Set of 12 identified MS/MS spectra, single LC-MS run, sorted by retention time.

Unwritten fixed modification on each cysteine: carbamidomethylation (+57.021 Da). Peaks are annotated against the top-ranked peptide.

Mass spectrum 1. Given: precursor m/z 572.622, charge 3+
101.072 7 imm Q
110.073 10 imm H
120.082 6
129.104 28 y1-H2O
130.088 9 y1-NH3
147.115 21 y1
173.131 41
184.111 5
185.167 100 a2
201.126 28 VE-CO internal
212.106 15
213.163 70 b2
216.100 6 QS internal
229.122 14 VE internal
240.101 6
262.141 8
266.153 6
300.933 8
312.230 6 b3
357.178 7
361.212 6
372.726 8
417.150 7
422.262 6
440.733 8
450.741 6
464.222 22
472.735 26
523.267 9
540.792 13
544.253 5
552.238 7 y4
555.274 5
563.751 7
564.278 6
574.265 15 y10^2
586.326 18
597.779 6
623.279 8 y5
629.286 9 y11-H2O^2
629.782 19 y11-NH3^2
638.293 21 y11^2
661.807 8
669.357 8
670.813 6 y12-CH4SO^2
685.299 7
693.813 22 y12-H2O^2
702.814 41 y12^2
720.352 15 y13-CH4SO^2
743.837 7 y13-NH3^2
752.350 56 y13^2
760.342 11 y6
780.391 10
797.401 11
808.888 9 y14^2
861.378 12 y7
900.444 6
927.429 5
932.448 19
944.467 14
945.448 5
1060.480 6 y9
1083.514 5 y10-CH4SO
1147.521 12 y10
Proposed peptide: VLVEQSQATHAEM(ox)EK
Certainty: 99%
Elemental formula: C71H118N20O27S | Calculated mass: 1714.8196 Da | Intensity explained: 62% | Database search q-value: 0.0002 | Source protein: NlpC/P60 family protein (RAK27_03750, A0AAW9JR37) | Residues the ladder does not order: Q7-A8, E12-E14

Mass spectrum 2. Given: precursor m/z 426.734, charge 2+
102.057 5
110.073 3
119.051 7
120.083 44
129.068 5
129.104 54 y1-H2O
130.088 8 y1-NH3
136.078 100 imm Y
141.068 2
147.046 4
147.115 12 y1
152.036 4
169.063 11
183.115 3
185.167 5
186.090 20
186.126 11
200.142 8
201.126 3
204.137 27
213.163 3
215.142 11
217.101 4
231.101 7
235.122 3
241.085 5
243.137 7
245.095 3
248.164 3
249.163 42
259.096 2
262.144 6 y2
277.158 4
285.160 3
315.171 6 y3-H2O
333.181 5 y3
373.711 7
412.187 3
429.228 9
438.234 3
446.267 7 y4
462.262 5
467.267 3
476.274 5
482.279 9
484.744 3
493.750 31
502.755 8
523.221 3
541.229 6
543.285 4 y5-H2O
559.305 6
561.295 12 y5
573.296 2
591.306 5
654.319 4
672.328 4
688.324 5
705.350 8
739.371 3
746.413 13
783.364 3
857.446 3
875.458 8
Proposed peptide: YKDIADK
Certainty: 99%
Elemental formula: C38H61N9O13 | Calculated mass: 851.4389 Da | Intensity explained: 34% | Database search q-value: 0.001 | Source protein: Terminase small subunit (KII88_02510, A0AB35FYB2) | Residues the ladder does not order: Y1-K2

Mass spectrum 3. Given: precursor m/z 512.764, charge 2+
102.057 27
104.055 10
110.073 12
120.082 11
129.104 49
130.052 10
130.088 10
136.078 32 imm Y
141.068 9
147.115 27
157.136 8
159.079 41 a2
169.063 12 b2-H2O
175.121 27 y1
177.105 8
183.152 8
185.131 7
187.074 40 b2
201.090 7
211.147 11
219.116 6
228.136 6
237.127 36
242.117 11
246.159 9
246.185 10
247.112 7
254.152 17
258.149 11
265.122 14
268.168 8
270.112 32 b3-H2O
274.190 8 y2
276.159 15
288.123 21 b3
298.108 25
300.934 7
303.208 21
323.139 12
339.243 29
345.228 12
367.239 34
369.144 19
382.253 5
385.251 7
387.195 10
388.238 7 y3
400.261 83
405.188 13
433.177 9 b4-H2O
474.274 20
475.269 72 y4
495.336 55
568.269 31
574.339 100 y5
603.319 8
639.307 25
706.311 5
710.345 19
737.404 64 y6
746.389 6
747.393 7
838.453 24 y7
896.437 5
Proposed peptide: DATYVSNVR
Certainty: 99%
Elemental formula: C43H69N13O16 | Calculated mass: 1023.4985 Da | Intensity explained: 37% | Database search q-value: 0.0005 | Residues the ladder does not order: D1-A2

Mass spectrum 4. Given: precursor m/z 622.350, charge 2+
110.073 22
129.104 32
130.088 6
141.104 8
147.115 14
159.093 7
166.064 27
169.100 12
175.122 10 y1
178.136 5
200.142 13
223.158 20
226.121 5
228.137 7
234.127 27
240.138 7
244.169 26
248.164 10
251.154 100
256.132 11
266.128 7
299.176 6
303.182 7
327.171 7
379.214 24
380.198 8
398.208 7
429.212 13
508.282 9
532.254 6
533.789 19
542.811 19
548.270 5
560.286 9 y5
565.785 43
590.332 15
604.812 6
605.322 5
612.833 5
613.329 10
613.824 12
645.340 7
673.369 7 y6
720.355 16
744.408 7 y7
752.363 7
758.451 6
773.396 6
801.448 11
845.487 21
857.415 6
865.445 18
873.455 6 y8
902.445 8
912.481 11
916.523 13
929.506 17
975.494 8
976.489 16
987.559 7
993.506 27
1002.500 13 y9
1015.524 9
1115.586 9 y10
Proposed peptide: KLEEALGVNDR
Certainty: 90%
Elemental formula: C52H90N16O19 | Calculated mass: 1242.6568 Da | Intensity explained: 7% | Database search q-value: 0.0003 | Source protein: Bifunctional protein GlmU (glmU, A0AAW9JRB1) | Residues the ladder does not order: G7-D10
Probable co-eluting peptide: TGPAASTSVQVPK/2 at m/z 621.84, with y1 147.12, y2 244.17, b3 256.13, b4 327.17, b5 398.21, y7 758.45, y8 845.49, y9 916.52, y10 987.56

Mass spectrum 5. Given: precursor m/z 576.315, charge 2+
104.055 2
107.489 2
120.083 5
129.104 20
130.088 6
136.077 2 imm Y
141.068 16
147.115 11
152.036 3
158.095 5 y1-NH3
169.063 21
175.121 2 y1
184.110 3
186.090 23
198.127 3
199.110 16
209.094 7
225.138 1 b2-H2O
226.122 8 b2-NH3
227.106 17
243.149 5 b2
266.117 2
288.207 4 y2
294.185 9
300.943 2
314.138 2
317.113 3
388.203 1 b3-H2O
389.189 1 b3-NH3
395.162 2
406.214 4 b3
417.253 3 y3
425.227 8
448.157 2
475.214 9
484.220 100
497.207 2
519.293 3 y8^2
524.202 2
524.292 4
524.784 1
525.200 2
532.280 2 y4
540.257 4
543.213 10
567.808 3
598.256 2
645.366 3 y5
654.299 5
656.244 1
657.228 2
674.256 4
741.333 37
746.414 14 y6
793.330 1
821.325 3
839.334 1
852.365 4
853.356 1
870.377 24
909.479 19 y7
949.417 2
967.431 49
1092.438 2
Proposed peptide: NKYTIDEIR
Certainty: 90%
Elemental formula: C50H82N14O17 | Calculated mass: 1150.5982 Da | Intensity explained: 14% | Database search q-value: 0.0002 | Source protein: Chorismate synthase (aroC, A0AAW9K5P3) | Residues the ladder does not order: none
Probable co-eluting peptide: ANPESNDMFK/2 at m/z 576.76, with y1 147.12, b2 186.09, y2 294.19, y3 425.23, y4 540.26, y5 654.30, y6 741.33, y7 870.38, y8 967.43

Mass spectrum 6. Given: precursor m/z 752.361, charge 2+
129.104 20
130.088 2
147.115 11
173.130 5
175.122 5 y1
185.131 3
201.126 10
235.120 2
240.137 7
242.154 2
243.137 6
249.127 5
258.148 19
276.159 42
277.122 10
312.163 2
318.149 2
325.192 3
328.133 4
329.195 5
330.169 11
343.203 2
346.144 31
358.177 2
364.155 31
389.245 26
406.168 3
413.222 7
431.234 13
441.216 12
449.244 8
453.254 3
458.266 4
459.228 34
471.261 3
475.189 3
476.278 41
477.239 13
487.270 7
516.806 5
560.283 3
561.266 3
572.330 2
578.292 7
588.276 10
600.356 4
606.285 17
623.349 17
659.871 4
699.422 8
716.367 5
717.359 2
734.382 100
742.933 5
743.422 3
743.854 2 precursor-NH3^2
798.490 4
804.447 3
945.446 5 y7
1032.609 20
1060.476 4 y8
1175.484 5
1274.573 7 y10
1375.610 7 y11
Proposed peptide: KTVDDSYYELDR
Certainty: 90%
Elemental formula: C65H98N16O25 | Calculated mass: 1502.6889 Da | Intensity explained: 5% | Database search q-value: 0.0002 | Source protein: LCP family protein (RAK27_08945, A0AAW9K5X0) | Residues the ladder does not order: V3-D4, S6-D11
Probable co-eluting peptide: LAGTQPHVVIGTPGR/2 at m/z 751.94, with b2 185.13, b3 242.15, b4 343.20, b5 471.26, y5 487.27, y6 600.36, y7 699.42, y8 798.49, b8 804.45, y10 1032.61

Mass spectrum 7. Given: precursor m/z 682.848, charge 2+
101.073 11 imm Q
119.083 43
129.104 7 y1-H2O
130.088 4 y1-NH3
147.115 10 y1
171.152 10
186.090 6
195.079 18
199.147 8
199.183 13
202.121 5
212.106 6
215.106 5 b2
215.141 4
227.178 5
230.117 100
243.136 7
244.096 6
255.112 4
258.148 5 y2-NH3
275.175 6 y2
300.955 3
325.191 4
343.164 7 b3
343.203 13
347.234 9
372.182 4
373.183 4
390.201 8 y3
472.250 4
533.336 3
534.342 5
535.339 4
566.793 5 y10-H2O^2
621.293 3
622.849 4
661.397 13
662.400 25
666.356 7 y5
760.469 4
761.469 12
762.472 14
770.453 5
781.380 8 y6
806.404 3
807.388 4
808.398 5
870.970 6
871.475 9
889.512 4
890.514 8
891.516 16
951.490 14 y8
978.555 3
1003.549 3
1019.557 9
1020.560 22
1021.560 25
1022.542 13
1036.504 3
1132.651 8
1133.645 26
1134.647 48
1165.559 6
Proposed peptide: VDQAGLDYIDQK
Certainty: 90%
Elemental formula: C59H93N15O22 | Calculated mass: 1363.6620 Da | Intensity explained: 14% | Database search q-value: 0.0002 | Source protein: Holliday junction branch migration complex subunit RuvB (ruvB, A0AAW9JP92) | Residues the ladder does not order: V1-D2, G5-L6, Y8-I9

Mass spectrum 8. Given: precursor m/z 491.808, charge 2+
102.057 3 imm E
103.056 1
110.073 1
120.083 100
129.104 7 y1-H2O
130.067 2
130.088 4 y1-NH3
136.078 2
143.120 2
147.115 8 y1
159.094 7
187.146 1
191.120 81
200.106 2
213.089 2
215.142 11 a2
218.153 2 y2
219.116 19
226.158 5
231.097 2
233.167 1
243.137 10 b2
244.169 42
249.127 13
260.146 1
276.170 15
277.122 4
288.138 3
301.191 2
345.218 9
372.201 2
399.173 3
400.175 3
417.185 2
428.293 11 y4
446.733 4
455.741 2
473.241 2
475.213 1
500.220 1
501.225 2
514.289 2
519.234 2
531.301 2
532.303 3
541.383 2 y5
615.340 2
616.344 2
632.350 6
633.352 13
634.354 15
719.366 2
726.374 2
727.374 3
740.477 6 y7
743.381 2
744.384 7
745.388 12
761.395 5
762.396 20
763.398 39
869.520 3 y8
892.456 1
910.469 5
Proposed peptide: IEAQIPIAK
Certainty: 90%
Elemental formula: C45H79N11O13 | Calculated mass: 981.5859 Da | Intensity explained: 12% | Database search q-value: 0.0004 | Source protein: Dephospho-CoA kinase (coaE, A0AAW9K978) | Residues the ladder does not order: A3-Q4, P6-I7
Probable co-eluting peptide: AFETWTPK/2 at m/z 490.25, with b2 219.12, y2 244.17, y3 345.22, y4 531.30, y5 632.35, y6 761.40

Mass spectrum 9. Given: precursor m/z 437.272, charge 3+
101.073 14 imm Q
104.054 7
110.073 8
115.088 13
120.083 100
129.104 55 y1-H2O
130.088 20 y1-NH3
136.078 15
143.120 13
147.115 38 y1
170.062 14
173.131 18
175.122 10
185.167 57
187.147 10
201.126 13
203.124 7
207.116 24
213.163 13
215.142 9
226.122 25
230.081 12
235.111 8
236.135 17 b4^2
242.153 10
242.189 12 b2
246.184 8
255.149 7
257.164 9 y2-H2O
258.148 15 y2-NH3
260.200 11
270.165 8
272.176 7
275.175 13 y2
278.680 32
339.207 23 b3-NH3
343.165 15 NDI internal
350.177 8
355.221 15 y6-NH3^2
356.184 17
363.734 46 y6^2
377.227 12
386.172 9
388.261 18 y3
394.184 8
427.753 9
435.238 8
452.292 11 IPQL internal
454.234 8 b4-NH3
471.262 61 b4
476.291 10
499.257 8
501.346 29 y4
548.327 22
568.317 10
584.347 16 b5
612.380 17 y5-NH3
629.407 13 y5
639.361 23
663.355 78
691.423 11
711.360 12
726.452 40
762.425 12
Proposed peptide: LKNDIPQLLQK
Certainty: 99%
Elemental formula: C59H104N16O17 | Calculated mass: 1308.7765 Da | Intensity explained: 38% | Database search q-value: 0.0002 | Source protein: Heat-inducible transcription repressor HrcA (hrcA, A0AAW9K404) | Residues the ladder does not order: L1-K2, N3-D4

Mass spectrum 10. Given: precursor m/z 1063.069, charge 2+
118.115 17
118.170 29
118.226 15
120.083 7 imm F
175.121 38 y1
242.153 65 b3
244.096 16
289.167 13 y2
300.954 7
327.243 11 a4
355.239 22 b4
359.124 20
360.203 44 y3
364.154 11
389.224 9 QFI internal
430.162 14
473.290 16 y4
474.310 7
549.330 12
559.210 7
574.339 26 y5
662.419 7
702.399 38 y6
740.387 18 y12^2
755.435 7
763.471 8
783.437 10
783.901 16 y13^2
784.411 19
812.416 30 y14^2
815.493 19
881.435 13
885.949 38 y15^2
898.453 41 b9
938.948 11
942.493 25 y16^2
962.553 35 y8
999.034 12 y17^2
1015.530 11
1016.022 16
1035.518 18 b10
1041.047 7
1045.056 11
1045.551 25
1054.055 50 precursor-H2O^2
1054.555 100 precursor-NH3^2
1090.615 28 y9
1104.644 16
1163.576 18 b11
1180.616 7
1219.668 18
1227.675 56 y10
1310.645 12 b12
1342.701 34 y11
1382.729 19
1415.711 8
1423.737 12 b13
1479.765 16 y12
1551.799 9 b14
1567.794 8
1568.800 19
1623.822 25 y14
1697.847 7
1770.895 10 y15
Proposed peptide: GALLFGSHDHQFIQTIANR
Certainty: 99%
Elemental formula: C95H145N29O27 | Calculated mass: 2124.0865 Da | Intensity explained: 68% | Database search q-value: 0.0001 | Source protein: ATP-binding cassette domain-containing protein (RAK27_02555, A0AAW9JV58) | Residues the ladder does not order: G1-A2

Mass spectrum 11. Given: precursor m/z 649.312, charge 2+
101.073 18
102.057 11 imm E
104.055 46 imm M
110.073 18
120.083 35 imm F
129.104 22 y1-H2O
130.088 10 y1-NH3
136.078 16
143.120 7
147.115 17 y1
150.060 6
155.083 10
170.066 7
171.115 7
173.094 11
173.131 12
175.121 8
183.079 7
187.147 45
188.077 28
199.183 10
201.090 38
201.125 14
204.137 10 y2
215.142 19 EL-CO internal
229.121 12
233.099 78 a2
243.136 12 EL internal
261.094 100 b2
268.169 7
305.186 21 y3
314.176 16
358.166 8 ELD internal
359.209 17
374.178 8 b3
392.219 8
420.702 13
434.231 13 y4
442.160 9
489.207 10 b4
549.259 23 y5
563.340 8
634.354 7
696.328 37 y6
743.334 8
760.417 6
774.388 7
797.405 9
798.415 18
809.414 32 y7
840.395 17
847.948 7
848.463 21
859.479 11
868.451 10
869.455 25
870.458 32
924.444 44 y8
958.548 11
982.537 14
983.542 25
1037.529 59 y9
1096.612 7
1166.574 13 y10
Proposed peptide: MELDLFDETGK
Certainty: 99%
Elemental formula: C56H88N12O21S | Calculated mass: 1296.5908 Da | Intensity explained: 52% | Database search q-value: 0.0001 | Source protein: Endoribonuclease YbeY (ybeY, A0AAW9JR40) | Residues the ladder does not order: none
Probable co-eluting peptide: IDRFDIVVFPGPDDPSR/3 at m/z 649.01, with y1 175.12, b2 229.12, y3 359.21, y8 840.40, b7 859.48, b8 958.55

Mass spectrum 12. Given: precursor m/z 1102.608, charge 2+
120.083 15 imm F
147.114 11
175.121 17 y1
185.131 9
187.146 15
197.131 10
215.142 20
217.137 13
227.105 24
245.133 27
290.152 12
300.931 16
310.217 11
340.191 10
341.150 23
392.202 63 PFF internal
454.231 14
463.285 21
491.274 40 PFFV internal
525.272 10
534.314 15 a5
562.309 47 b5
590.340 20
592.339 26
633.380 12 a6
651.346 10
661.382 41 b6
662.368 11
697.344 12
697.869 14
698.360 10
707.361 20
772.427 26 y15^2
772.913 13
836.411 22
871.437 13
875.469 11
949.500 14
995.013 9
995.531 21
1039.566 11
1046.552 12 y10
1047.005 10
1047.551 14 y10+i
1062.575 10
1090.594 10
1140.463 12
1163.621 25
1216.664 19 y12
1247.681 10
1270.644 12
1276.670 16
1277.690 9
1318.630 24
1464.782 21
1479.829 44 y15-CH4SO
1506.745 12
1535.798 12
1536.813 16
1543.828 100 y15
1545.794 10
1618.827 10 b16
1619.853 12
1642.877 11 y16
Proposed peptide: VAPFFVPMVIGNM(ox)AAGNIAIR
Certainty: 90%
Elemental formula: C101H162N26O25S2 | Calculated mass: 2203.1646 Da | Intensity explained: 41% | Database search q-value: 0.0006 | Residues the ladder does not order: V1-F5, P7-V9, I10-G11, N12-G16, N17-I20

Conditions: Experimental condition: material: bacterial cells; medium: meat simulation medium; time: exponential growth phase. Digestion protease: trypsin. The instrument in this experiment was Q Exactive HF-X; ions were fragmented by HCD.